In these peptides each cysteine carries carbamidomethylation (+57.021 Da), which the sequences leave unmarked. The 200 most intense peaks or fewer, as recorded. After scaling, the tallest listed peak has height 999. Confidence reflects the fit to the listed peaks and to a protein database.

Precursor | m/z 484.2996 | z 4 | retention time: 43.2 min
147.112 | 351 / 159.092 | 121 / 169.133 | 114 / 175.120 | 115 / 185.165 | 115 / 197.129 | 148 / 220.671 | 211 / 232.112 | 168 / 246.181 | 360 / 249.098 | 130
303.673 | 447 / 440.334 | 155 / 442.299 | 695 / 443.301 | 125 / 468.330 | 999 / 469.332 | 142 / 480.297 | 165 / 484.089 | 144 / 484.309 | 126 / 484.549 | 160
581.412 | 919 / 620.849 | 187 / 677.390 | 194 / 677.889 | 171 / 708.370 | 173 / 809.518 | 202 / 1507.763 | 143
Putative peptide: VRLVILDKESPNKPVVK (prob. 0.90)
Mods: none
Calculated mass: 1933.1724 Da
Intensity explained: 68%
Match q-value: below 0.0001
Neutral mass: 1933.169 Da
Residues the ladder does not order: V1-V4, K8-K13, P14-V15
Assignments: 147.112 (y1 +K), 246.181 (y2 +V), 442.299 (y4 +PV), 620.849 (y11(2+)), 677.390 (y12(2+) +L), 468.330 (b4), 581.412 (b5 +I), 809.518 (b7 +LD), 440.334 (a4), 169.133 (internal PV-28), 197.129 (internal PV), 443.301 (y4+i), 469.332 (b4+i), 677.889 (y12(2+)+i)

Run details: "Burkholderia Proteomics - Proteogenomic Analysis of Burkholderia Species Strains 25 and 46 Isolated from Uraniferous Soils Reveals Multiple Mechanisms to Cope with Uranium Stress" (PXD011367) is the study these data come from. The analysed material came from Burkholderia sp. H5.7(2011). Sample conditions: strain: SRS-46; genome: SAMN08567954; material: cells; treatment: untreated (no uranium); dose: 0 µM uranium; time: 1 day; medium: 4 M medium with 0.04% yeast extract. Digest: trypsin. The peptides were measured on Q Exactive.